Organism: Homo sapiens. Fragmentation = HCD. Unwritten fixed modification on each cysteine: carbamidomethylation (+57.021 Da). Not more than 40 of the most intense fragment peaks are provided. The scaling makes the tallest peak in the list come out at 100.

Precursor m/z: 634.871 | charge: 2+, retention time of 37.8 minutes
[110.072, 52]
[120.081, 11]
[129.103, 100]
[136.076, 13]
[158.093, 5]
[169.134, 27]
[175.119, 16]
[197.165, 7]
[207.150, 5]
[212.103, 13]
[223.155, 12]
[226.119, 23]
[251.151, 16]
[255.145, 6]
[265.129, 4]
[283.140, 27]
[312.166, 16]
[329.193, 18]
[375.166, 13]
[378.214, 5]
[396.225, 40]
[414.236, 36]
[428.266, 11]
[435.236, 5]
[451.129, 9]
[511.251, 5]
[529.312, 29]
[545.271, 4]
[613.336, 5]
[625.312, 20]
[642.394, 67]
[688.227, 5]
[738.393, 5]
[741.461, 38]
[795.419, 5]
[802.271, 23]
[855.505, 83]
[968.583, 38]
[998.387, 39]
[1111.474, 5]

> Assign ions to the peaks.
y(1)-NH3 = 158.09, y(1) = 175.12, y(2)-NH3 = 255.15, b(3)-H2O = 283.14, y(3)-NH3 = 312.17, y(3) = 329.19, b(4)-H2O = 396.23, b(4) = 414.24, y(4) = 428.27, b(5)-NH3 = 511.25, y(5) = 529.31, y(6) = 642.39, y(7) = 741.46, y(8) = 855.51, y(9) = 968.58

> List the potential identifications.
GDKLNVITVGPR
Confidence: high, 99%

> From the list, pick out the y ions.
y1, y3, y4, y5, y6, y7, y8 and y9.